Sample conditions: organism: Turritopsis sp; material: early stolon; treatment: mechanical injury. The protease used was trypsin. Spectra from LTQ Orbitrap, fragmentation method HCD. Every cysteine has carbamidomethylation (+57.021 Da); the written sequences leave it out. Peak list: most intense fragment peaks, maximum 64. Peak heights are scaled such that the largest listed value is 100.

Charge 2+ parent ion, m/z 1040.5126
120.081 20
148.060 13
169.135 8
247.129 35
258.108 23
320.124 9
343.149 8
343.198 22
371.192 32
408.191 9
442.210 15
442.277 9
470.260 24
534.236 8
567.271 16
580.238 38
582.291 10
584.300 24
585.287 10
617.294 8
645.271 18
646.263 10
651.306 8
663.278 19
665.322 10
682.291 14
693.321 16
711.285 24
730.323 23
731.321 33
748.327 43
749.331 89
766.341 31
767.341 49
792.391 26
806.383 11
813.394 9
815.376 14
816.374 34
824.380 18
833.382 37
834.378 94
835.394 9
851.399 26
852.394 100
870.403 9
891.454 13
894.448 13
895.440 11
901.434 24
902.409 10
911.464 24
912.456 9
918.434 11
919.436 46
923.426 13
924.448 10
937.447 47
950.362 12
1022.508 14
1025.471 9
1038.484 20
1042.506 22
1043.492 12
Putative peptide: AADIVNPMVMPYFGDLVVE (strong)
Explained intensity: 18%
Bonds covered: 8 of 18
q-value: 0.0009
Observed mass: 2079.011 Da
Stretches of unproven order: A1-D3, P7-V9, P11-V17
Peak labels:
ion	m/z
F immonium	120.081
y1	148.060
y2	247.129
b3	258.108
a4	343.198
b4	371.192
b5	470.260
b6-NH3	567.271
b6	584.300
b9	911.464
b10-NH3	1025.471
b10	1042.506